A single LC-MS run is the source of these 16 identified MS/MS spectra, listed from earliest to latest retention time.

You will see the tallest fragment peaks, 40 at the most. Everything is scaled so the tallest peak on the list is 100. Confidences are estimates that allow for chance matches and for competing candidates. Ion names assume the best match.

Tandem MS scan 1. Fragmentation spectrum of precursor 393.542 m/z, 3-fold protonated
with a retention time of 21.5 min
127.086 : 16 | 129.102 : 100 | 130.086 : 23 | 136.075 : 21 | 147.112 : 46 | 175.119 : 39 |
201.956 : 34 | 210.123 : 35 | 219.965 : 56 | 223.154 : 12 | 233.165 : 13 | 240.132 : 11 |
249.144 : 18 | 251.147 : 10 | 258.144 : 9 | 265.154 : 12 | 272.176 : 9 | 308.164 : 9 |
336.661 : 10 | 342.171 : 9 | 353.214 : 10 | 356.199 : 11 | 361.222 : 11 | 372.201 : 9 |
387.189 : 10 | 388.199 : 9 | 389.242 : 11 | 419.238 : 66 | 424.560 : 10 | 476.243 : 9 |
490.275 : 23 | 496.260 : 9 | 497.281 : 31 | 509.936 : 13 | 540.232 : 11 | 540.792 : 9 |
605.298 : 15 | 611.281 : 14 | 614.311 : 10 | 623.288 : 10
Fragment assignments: 175.119 (y1), 419.238 (y3), 210.123 (y3²⁺), 490.275 (y4), 605.298 (y5), 129.102 (b2²⁺), 336.661 (b6-NH3²⁺)
Rank 1: KKDTTDAPFR - very high
Calculated monoisotopic mass: 1177.6091 Da; Explained intensity: 36%; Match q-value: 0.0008; Order not fixed by the main ion series: D3-T5, P8-F9

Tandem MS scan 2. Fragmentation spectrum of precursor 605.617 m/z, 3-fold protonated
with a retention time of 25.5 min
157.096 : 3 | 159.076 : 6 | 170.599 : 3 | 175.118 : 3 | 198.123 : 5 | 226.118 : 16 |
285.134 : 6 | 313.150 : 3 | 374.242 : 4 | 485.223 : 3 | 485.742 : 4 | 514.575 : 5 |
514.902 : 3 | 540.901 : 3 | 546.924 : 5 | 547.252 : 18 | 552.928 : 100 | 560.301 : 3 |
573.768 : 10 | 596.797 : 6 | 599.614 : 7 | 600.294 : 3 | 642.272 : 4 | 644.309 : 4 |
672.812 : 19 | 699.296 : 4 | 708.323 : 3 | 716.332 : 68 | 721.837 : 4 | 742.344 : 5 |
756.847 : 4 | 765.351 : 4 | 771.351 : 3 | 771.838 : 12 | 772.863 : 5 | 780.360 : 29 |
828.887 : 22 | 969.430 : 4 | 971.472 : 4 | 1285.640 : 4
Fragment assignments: 374.242 (y4), 560.301 (y6), 971.472 (y10), 644.309 (y12²⁺), 672.812 (y13²⁺), 716.332 (y14²⁺), 780.360 (y15²⁺), 828.887 (y16²⁺), 552.928 (y16³⁺), 159.076 (b2), 771.351 (y15-H2O²⁺), 771.838 (y15-NH3²⁺), 599.614 (precursor-H2O³⁺), 198.123 (internal-PQ-CO), 226.118 (internal-PQ), 313.150 (internal-SPQ)
Rank 1: ASPQSGC(cam)RPGQEGEGGLK - high
Calculated monoisotopic mass: 1813.8377 Da; Explained intensity: 73%; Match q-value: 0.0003; Order not fixed by the main ion series: A1-S2, C7-R8, P9-E12, G13-E14, G15-K18

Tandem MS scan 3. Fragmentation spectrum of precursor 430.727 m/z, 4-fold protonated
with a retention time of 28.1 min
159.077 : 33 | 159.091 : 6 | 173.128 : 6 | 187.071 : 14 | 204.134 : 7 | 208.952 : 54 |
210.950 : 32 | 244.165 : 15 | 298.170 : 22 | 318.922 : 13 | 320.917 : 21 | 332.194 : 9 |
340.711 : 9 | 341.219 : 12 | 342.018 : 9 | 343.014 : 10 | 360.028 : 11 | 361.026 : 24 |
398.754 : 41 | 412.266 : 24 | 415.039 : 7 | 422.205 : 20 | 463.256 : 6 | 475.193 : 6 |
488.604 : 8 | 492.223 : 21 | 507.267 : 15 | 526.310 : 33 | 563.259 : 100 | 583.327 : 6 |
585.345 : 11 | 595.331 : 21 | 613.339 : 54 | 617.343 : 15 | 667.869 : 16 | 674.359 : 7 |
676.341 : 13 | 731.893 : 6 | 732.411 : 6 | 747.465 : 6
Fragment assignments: 747.465 (y6), 667.869 (y11²⁺), 731.893 (y13²⁺), 187.071 (b2), 159.077 (a2)
Rank 1: DAAGAGLEC(cam)KPRPLHK - high
Calculated monoisotopic mass: 1718.8886 Da; Explained intensity: 10%; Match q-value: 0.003; Order not fixed by the main ion series: D1-A2, G4-A5, G6-K10, P11-K16

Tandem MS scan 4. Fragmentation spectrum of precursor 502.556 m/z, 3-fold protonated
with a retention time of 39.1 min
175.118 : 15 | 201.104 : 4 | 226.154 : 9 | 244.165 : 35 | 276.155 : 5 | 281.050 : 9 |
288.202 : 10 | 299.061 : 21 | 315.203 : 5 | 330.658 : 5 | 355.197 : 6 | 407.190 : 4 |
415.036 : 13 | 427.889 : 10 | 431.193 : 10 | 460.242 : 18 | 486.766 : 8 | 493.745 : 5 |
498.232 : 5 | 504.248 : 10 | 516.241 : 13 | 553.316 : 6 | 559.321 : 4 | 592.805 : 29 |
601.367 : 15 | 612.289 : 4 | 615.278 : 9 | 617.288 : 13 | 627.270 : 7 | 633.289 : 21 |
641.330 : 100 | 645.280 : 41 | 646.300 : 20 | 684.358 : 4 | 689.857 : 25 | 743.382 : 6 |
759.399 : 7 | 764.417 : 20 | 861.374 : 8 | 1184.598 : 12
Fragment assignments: 244.165 (y2), 504.248 (y4), 633.289 (y5), 861.374 (y7), 431.193 (y7²⁺), 516.241 (b4), 645.280 (b5), 226.154 (y2-H2O), 355.197 (y3-H2O), 615.278 (y5-H2O), 498.232 (b4-H2O), 627.270 (b5-H2O), 617.288 (a5)
Rank 1: ERTEEPMEMEPK - high
Calculated monoisotopic mass: 1504.6538 Da; Explained intensity: 33%; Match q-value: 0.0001; Order not fixed by the main ion series: E1-E4, P6-M7, M9-E10, P11-K12

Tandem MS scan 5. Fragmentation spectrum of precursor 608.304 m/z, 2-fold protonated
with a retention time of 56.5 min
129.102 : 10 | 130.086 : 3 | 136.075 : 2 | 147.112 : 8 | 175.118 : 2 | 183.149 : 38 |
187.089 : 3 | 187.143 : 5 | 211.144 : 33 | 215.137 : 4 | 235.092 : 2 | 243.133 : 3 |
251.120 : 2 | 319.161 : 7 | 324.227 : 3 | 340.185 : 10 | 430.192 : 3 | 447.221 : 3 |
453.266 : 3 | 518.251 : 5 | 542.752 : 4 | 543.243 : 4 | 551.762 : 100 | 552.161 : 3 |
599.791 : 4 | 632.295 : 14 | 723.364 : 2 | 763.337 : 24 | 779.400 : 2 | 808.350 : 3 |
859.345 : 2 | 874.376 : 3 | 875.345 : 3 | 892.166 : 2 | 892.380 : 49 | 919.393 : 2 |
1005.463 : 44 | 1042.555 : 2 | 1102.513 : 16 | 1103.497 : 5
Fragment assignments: 147.112 (y1), 319.161 (y3), 447.221 (y4), 518.251 (y5), 632.295 (y6), 763.337 (y7), 892.380 (y8), 1005.463 (y9), 1102.513 (y10), 551.762 (y10²⁺), 211.144 (b2), 324.227 (b3), 453.266 (b4), 129.102 (y1-H2O), 130.086 (y1-NH3), 430.192 (y4-NH3), 251.120 (y5-NH3²⁺), 874.376 (y8-H2O), 875.345 (y8-NH3), 542.752 (y10-H2O²⁺), 543.243 (y10-NH3²⁺), 183.149 (a2), 599.791 (precursor-NH3²⁺), 215.137 (internal-LE-CO), 243.133 (internal-LE), 340.185 (internal-PLE)
Rank 1: LPLEMNAQGDK - very high
Calculated monoisotopic mass: 1214.5965 Da; Explained intensity: 91%; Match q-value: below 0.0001; Order not fixed by the main ion series: G9-D10

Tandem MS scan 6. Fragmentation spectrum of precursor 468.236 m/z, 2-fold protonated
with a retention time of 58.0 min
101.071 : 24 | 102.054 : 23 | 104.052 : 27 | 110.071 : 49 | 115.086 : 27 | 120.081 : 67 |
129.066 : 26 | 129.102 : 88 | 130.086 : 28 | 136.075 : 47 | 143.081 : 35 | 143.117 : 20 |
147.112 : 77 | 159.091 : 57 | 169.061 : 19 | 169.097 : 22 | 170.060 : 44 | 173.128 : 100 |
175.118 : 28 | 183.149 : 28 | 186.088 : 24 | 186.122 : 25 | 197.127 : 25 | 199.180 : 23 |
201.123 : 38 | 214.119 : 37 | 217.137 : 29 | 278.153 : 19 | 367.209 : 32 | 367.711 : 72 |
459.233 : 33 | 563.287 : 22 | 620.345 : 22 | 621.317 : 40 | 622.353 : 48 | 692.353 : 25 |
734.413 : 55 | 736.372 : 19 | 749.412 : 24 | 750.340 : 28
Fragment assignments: 147.112 (y1), 563.287 (y5), 129.102 (y1-H2O), 130.086 (y1-NH3), 201.123 (y2-NH3), 101.071 (a1), 459.233 (precursor-H2O²⁺), 104.052 (Imm-M)
Rank 1: QMLVDMAK - high
Calculated monoisotopic mass: 934.4616 Da; Explained intensity: 23%; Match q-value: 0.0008; Order not fixed by the main ion series: Q1-L3, V4-A7

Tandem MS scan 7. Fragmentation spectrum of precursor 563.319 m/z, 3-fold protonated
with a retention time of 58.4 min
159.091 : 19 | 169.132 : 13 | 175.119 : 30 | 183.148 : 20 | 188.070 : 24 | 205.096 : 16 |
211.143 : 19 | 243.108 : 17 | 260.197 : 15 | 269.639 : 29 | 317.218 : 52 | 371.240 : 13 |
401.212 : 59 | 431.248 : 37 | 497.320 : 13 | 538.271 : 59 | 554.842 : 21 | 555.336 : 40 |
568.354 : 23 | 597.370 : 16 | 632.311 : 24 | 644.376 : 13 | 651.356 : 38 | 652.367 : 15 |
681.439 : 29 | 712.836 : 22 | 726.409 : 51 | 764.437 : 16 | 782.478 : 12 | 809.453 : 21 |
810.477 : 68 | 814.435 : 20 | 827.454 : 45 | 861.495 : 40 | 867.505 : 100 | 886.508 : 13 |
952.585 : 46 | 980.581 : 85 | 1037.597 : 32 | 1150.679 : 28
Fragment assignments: 175.119 (y1), 401.212 (y3), 538.271 (y4), 269.639 (y4²⁺), 651.356 (y5), 764.437 (y6), 861.495 (y7), 431.248 (y7²⁺), 597.370 (b5), 726.409 (b6), 827.454 (b7), 1037.597 (b9), 1150.679 (b10), 644.376 (b11²⁺), 809.453 (b7-H2O), 371.240 (a3), 183.148 (internal-PL-CO), 211.143 (internal-PL)
Rank 1: LREVVETPLLHPER - very high
Calculated monoisotopic mass: 1686.9417 Da; Explained intensity: 45%; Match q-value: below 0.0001; Order not fixed by the main ion series: L1-V5, P12-E13
Likely co-fragmented peptide: RVLQALEGLK [z=2] - 260.197 (y2), 317.218 (y3), 497.320 (b4), 568.354 (b5), 681.439 (b6), 810.477 (b7), 867.505 (b8), 980.581 (b9)

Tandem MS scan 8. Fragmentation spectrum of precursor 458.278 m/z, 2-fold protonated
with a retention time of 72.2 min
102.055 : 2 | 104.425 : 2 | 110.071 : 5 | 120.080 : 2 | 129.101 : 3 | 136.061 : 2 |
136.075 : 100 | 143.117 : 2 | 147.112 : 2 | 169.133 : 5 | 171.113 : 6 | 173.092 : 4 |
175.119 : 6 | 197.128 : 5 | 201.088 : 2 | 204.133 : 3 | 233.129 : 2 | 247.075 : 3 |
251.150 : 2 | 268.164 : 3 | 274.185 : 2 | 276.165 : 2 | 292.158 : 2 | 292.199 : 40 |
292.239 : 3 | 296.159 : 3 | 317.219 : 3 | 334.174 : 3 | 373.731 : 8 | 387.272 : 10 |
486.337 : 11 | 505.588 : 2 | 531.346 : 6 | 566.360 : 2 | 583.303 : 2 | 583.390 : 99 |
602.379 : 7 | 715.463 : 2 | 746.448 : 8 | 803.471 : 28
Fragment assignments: 147.112 (y1), 204.133 (y2), 317.219 (y3), 531.346 (y5), 602.379 (y6), 715.463 (y7), 201.088 (b2), 129.101 (y1-H2O), 296.159 (b3-H2O), 102.055 (a1), 173.092 (a2)
Rank 1: EAIATLLGK - high
Calculated monoisotopic mass: 914.5437 Da; Explained intensity: 9%; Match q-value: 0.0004; Order not fixed by the main ion series: E1-A2, T5-L6

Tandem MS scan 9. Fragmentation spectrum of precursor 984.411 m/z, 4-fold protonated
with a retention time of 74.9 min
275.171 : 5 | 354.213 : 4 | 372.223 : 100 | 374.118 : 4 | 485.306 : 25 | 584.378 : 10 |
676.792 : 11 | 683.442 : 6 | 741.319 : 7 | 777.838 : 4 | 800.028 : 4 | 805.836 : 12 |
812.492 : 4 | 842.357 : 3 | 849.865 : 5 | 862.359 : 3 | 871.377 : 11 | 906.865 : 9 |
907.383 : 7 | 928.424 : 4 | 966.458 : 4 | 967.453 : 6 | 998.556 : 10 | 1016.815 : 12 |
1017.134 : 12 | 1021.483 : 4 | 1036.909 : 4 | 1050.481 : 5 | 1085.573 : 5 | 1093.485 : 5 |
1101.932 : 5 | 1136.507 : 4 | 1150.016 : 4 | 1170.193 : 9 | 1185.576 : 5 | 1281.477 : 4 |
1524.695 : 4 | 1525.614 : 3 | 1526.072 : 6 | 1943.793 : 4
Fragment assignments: 275.171 (y2), 372.223 (y3), 485.306 (y4), 584.378 (y5), 683.442 (y6), 812.492 (y7), 998.556 (y9), 1085.573 (y10), 777.838 (b14²⁺), 842.357 (b15²⁺), 906.865 (b16²⁺), 1943.793 (b17), 354.213 (y3-H2O), 374.118 (internal-EED)
Rank 1: MAPPPKEVEEDSEDEEMSEDEEDDSSGEEVVIPQK - high
Calculated monoisotopic mass: 3933.6303 Da; Explained intensity: 55%; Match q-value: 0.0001; Order not fixed by the main ion series: M1-D14, S18-S25, G27-E28, Q34-K35

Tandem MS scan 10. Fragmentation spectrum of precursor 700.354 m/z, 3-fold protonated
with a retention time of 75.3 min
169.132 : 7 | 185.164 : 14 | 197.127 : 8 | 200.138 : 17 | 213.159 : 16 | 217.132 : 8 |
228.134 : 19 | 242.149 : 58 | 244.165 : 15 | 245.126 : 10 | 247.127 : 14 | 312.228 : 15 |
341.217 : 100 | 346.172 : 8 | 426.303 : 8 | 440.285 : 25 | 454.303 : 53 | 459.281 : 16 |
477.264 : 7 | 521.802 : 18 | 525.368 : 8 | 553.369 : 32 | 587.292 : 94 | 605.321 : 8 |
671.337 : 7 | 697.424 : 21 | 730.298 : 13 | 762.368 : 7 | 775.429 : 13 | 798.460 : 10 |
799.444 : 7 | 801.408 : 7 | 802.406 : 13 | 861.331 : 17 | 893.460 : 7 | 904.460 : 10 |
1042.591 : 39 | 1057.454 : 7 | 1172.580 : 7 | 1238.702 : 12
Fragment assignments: 244.165 (y2), 697.424 (y6), 798.460 (y7), 1042.591 (y9), 521.802 (y9²⁺), 1238.702 (y11), 730.298 (b8), 861.331 (b9), 1057.454 (b11), 454.303 (y4-NH3), 671.337 (internal-PFTPEV)
Rank 1: AAGDASQEMPVPFTPEVKPK - high
Calculated monoisotopic mass: 2098.0405 Da; Explained intensity: 27%; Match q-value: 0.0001; Order not fixed by the main ion series: A1-E8, P10-V11, P12-F13, P15-K18, P19-K20

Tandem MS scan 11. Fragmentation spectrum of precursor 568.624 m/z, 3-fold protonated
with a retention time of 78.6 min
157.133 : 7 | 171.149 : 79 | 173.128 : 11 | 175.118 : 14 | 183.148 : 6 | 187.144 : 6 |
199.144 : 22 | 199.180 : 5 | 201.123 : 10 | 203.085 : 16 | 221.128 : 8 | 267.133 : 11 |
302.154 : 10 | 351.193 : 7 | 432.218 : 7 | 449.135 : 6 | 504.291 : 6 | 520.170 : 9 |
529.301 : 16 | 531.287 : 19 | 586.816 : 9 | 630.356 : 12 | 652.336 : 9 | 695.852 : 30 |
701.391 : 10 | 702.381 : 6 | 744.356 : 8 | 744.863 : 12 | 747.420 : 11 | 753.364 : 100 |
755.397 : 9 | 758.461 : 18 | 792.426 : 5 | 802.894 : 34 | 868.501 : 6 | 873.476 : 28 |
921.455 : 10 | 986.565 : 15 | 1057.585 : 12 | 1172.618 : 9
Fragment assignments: 175.118 (y1), 432.218 (y3), 531.287 (y4), 630.356 (y5), 873.476 (y7), 986.565 (y8), 529.301 (y9²⁺), 1172.618 (y10), 586.816 (y10²⁺), 652.336 (y11²⁺), 695.852 (y12²⁺), 753.364 (y13²⁺), 802.894 (y14²⁺), 199.144 (b2), 744.356 (y13-H2O²⁺), 171.149 (a2), 449.135 (internal-DSMD), 744.863 (y13-H2O²⁺+i)
Rank 1: VVDSMDALDKVVQER - very high
Calculated monoisotopic mass: 1702.8560 Da; Explained intensity: 69%; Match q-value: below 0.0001; Order not fixed by the main ion series: D9-K10, Q13-E14

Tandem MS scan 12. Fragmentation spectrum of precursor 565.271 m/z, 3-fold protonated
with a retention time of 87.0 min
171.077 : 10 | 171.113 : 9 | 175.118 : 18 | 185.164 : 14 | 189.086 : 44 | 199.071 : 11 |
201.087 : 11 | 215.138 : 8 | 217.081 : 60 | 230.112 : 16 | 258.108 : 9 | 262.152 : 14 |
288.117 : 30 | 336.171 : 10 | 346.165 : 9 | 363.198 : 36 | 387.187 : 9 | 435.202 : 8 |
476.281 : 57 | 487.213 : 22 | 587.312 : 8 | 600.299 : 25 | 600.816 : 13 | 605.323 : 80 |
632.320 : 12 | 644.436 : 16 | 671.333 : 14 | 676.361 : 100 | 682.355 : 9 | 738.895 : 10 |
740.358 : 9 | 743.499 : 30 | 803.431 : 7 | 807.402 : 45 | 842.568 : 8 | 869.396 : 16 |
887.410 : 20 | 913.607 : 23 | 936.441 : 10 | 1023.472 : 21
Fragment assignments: 175.118 (y1), 262.152 (y2), 363.198 (y3), 476.281 (y4), 605.323 (y5), 676.361 (y6), 807.402 (y7), 936.441 (y8), 1023.472 (y9), 230.112 (b2), 487.213 (b4), 600.299 (b5), 671.333 (b6), 887.410 (b8), 587.312 (y5-H2O), 740.358 (b7-H2O), 869.396 (b8-H2O), 171.077 (internal-TS-H2O), 189.086 (internal-TS), 201.087 (internal-AE), 215.138 (internal-LT), 258.108 (internal-QE)
Rank 1: TQEQLASEMAELTSR - very high
Calculated monoisotopic mass: 1692.7989 Da; Explained intensity: 67%; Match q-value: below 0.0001; Order not fixed by the main ion series: T1-Q2, E3-Q4
Likely co-fragmented peptide: SEAVVAVLLTK [z=2] - 217.081 (b2), 288.117 (b3), 387.187 (b4), 644.436 (y6), 743.499 (y7), 842.568 (y8), 913.607 (y9)

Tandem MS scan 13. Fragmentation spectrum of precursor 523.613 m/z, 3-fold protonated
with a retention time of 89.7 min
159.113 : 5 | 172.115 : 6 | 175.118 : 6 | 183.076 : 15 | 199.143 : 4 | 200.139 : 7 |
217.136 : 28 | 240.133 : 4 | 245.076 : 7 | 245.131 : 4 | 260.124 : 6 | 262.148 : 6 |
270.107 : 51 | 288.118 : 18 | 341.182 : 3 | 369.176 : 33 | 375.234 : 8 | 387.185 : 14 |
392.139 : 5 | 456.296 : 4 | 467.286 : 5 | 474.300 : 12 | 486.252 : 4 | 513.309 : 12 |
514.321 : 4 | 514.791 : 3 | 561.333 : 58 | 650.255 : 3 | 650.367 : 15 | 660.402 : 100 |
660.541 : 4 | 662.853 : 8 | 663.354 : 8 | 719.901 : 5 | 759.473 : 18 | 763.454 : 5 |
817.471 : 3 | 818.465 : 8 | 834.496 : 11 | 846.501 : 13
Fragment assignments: 175.118 (y1), 456.296 (y4), 513.309 (y5), 650.367 (y6), 763.454 (y7), 834.496 (y8), 467.286 (y9²⁺), 662.853 (y12²⁺), 245.131 (b2), 817.471 (y8-NH3), 217.136 (a2), 663.354 (y12²⁺+i)
Rank 1: MLDEFVALHGPALR - very high
Calculated monoisotopic mass: 1567.8181 Da; Explained intensity: 20%; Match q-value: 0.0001; Order not fixed by the main ion series: M1-L2, D3-F5, P11-L13

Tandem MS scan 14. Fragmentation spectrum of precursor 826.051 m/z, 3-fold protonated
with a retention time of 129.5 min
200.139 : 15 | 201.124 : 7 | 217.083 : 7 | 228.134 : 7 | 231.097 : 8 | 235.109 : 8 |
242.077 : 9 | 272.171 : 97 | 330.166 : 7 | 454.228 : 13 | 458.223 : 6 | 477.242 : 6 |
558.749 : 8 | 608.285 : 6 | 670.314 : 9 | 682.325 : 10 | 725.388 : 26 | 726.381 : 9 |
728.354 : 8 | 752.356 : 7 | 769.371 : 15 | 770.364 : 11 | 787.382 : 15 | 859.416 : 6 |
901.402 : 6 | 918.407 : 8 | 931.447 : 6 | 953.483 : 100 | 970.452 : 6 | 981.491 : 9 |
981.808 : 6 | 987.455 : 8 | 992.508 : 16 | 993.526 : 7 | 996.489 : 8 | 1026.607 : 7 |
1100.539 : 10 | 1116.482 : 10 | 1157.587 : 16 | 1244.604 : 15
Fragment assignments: 272.171 (y2), 725.388 (y6), 953.483 (y8), 477.242 (y8²⁺), 1100.539 (y9), 1157.587 (y10), 1244.604 (y11), 770.364 (b7), 728.354 (y13-NH3²⁺), 752.356 (b7-H2O), 201.124 (internal-TV), 217.083 (internal-SE), 231.097 (internal-TE), 330.166 (internal-TEV), 454.228 (internal-PQLD)
Rank 1: (pyro)-QTEVETVM(ox)SEVSGFPMPQLDPR - high
Calculated monoisotopic mass: 2475.1298 Da; Explained intensity: 60%; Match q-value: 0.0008; Order not fixed by the main ion series: Q1-V7, M8-V11, P15-M16, P17-D20, P21-R22

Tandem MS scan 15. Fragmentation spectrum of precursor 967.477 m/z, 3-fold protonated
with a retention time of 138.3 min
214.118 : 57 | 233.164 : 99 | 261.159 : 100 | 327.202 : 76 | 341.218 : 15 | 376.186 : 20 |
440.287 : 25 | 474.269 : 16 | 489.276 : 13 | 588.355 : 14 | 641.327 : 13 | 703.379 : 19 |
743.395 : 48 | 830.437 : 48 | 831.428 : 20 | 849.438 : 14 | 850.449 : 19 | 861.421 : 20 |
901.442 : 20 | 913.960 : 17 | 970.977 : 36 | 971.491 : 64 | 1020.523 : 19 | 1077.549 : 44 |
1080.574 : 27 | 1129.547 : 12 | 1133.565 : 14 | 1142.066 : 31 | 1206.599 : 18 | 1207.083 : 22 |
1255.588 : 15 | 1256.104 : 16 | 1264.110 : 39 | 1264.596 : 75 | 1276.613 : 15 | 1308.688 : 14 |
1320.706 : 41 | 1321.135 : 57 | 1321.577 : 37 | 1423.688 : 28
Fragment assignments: 743.395 (y6), 830.437 (y7), 1080.574 (y9), 1308.688 (y11), 849.438 (y14²⁺), 913.960 (y15²⁺), 970.977 (y16²⁺), 1020.523 (y17²⁺), 1077.549 (y18²⁺), 1142.066 (y19²⁺), 1206.599 (y20²⁺), 1264.110 (y21²⁺), 261.159 (b2), 489.276 (b4), 1133.565 (y19-NH3²⁺), 1255.588 (y21-NH3²⁺), 233.164 (a2), 214.118 (internal-NV), 376.186 (internal-FLD)
Rank 1: LFLDEENVNEFLEEVLHSPLTQER - very high
Calculated monoisotopic mass: 2899.4240 Da; Explained intensity: 52%; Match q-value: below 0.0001; Order not fixed by the main ion series: L1-F2, F11-E13, E14-V15, L16-H17, P19-R24

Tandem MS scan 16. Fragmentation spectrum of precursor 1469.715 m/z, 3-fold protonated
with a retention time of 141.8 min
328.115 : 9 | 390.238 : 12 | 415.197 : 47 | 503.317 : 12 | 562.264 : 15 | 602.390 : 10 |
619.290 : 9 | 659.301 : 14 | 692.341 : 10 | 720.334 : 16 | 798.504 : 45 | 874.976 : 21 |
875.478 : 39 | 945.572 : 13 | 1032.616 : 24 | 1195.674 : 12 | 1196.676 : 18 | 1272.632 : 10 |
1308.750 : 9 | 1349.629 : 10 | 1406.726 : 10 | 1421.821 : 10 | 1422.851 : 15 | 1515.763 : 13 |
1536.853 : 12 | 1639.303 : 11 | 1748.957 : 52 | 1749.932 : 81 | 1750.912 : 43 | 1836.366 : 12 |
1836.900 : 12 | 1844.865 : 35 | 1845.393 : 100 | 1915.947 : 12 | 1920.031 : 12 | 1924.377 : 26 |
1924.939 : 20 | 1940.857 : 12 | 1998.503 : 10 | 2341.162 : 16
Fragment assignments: 390.238 (y3), 503.317 (y4), 602.390 (y5), 798.504 (y7), 945.572 (y8), 1032.616 (y9), 1195.674 (y10), 1308.750 (y11), 1421.821 (y12), 1536.853 (y13), 1748.957 (y15), 874.976 (y15²⁺), 415.197 (b3), 562.264 (b4), 619.290 (b5), 720.334 (b6), 692.341 (a6), 328.115 (internal-PDD), 659.301 (internal-PEGEFV), 875.478 (y15²⁺+i)
Rank 1: DIWFGTPEGEFVSMGVISDGNSYGIPDDLLYSFPVVIKDK - high
Calculated monoisotopic mass: 4406.1345 Da; Explained intensity: 45%; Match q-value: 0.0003; Order not fixed by the main ion series: D1-W3, P7-I25, P26-D27, P34-V35, K38-K40

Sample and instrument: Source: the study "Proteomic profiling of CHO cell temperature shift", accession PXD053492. Species of origin: Cricetulus griseus. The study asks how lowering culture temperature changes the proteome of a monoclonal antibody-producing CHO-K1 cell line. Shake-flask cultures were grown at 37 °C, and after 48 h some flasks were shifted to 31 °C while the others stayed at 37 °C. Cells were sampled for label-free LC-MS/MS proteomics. The sample: strain: CHO-K1 (monoclonal antibody producing); material: cells; medium: SFM-II; treatment: temperature shift to 31 °C. Proteolysis: trypsin. Instrument: Orbitrap Eclipse (fragmentation by HCD).